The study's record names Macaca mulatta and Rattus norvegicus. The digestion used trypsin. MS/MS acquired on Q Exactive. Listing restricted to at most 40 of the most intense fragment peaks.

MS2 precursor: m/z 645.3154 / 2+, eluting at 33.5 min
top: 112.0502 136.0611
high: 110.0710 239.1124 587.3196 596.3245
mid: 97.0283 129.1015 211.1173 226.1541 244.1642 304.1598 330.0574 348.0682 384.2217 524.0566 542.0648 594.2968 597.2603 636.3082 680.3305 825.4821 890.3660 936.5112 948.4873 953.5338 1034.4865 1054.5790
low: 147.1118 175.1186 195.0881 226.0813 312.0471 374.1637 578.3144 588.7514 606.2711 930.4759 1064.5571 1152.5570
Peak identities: 110.0710 -> imm. H, 129.1015 -> y(1)-H2O, 147.1118 -> y(1), 211.1173 -> a(2), 226.1541 -> y(2)-H2O, 239.1124 -> b(2), 244.1642 -> y(2), 384.2217 -> y(4)-H3PO4, 596.3245 -> parent-H3PO4++, 636.3082 -> parent-H2O++, 680.3305 -> b(6), 825.4821 -> y(8)-H3PO4, 948.4873 -> b(9)-H3PO4, 953.5338 -> y(9)-H3PO4, 1034.4865 -> y(9)-NH3, 1054.5790 -> y(10)-H3PO4, 1152.5570 -> y(10)
Best candidate: HTQEALKAS[Phospho]PK [near certain]
Modifications: phosphorylation on S9
Precursor mass error: -1.1 ppm
Cleavages seen: 5 of 10
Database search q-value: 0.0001
Measured neutral mass: 1288.616 Da